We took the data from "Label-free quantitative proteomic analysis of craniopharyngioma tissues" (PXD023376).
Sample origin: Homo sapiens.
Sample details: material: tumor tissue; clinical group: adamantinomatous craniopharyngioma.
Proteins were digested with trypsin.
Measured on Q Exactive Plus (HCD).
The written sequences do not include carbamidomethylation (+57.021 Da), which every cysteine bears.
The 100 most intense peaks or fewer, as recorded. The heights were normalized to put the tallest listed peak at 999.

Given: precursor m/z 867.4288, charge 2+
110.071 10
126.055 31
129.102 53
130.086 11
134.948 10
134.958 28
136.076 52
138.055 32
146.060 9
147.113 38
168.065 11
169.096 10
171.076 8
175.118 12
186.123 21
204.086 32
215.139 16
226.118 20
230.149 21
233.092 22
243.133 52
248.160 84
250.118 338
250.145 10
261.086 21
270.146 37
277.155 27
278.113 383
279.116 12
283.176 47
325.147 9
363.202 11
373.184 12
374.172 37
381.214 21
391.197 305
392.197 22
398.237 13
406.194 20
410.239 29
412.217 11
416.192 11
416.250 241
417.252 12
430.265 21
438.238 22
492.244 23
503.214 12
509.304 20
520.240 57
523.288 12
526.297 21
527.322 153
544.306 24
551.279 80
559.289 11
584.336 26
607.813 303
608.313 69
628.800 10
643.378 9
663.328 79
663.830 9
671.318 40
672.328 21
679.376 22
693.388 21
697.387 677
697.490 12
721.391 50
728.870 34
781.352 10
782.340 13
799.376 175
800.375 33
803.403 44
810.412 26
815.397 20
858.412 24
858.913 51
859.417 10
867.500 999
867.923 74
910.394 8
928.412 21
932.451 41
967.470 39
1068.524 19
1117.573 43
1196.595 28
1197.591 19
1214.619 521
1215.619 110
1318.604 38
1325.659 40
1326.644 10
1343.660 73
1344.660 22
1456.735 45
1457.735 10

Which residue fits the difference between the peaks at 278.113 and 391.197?
Gap of 113.084 observed, consistent with residue mass 113.084 for leucine or isoleucine (L/I).

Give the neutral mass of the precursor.
First m/z − 1.00728, then × 2: 1732.843 Da.

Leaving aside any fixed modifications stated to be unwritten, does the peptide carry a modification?
Nope.

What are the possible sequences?
NYLEPGKECVQPATK 0.99

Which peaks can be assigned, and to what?
147.113 -> y1, 248.160 -> y2, 416.250 -> y4, 544.306 -> y5, 643.378 -> y6, 803.403 -> y7, 932.451 -> y8, 1117.573 -> y10, 559.289 -> y10++, 1214.619 -> y11, 607.813 -> y11++, 1343.660 -> y12, 1456.735 -> y13, 728.870 -> y13++, 810.412 -> y14++, 278.113 -> b2, 391.197 -> b3, 520.240 -> b4, 1318.604 -> b11, 129.102 -> y1-H2O, 130.086 -> y1-NH3, 230.149 -> y2-H2O, 398.237 -> y4-H2O, 526.297 -> y5-H2O, 1196.595 -> y11-H2O, 1325.659 -> y12-H2O, 1326.644 -> y12-NH3, 663.328 -> y12-H2O++, 261.086 -> b2-NH3, 373.184 -> b3-H2O, 374.172 -> b3-NH3, 503.214 -> b4-NH3, 250.118 -> a2, 363.202 -> a3, 492.244 -> a4, 858.412 -> parent-H2O++, 858.913 -> parent-NH3++, 169.096 -> internal-PA, 186.123 -> internal-GK, 215.139 -> internal-LE-CO, 226.118 -> internal-QP, 243.133 -> internal-LE, 270.146 -> internal-PAT, 277.155 -> internal-YL, 283.176 -> internal-PGK, 406.194 -> internal-YLE, 412.217 -> internal-EPGK, 671.318 -> internal-PGKECV, 136.076 -> immonium Y, 279.116 -> b2 iso1, 392.197 -> b3 iso1, 417.252 -> y4 iso1, 608.313 -> y11++ iso1, 663.830 -> y12-H2O++ iso1, 672.328 -> internal-PGKECV iso1, 859.417 -> parent-NH3++ iso1, 1197.591 -> y11-H2O iso1, 1215.619 -> y11 iso1, 1344.660 -> y12 iso1, 1457.735 -> y13 iso1

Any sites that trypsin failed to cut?
Missed sites: 1, after K7.

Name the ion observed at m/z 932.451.
m/z 932.451, ion y8, the last 8 residues (ECVQPATK), charge 1+.

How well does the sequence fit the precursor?
We calculate m/z 867.4300, so the error is -1.4 ppm.